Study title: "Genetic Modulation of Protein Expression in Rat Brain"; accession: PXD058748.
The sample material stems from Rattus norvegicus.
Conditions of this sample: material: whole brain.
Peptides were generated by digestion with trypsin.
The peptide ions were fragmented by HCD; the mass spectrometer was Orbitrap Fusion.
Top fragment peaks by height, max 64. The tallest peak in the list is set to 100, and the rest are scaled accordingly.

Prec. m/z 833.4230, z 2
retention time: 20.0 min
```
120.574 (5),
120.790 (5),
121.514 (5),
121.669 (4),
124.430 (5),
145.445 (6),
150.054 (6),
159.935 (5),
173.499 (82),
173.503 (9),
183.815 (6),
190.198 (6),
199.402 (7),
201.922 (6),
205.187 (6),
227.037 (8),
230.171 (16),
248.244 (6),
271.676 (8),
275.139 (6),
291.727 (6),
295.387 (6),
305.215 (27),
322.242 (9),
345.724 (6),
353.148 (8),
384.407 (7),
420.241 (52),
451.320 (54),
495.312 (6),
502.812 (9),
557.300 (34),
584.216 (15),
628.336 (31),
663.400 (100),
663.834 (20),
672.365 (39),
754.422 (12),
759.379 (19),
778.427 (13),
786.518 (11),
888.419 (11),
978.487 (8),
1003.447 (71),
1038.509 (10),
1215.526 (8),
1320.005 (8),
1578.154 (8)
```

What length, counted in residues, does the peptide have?
Peptide length = 9 residues.

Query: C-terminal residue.
K, that is, lysine.

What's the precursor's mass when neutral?
The m/z less the proton mass (1.00728), all multiplied by 2, is 1664.831 Da.

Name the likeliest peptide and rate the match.
#1 [TMTpro]-DHAMEDPDK[TMTpro] [0.99]

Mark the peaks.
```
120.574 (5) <?>,
120.790 (5) <?>,
121.514 (5) <?>,
121.669 (4) <?>,
124.430 (5) <?>,
145.445 (6) <?>,
150.054 (6) <?>,
159.935 (5) <?>,
173.499 (82) <?>,
173.503 (9) <?>,
183.815 (6) <?>,
190.198 (6) <?>,
199.402 (7) <?>,
201.922 (6) <?>,
205.187 (6) <?>,
227.037 (8) <?>,
230.171 (16) <?>,
248.244 (6) <?>,
271.676 (8) <?>,
275.139 (6) <?>,
291.727 (6) <?>,
295.387 (6) <?>,
305.215 (27) <tag ion>,
322.242 (9) <?>,
345.724 (6) <?>,
353.148 (8) <?>,
384.407 (7) <?>,
420.241 (52) <b1>,
451.320 (54) <y1>,
495.312 (6) <?>,
502.812 (9) <?>,
557.300 (34) <b2>,
584.216 (15) <?>,
628.336 (31) <b3>,
663.400 (100) <y3>,
663.834 (20) <?>,
672.365 (39) <?>,
754.422 (12) <?>,
759.379 (19) <b4>,
778.427 (13) <y4>,
786.518 (11) <?>,
888.419 (11) <b5>,
978.487 (8) <?>,
1003.447 (71) <b6>,
1038.509 (10) <y6>,
1215.526 (8) <b8>,
1320.005 (8) <?>,
1578.154 (8) <?>
```

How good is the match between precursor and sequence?
Theoretical m/z 833.4235; mass error -0.6 ppm.

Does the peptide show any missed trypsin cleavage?
No missed cleavages.

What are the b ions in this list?
b1, b2, b3, b4, b5, b6 and b8.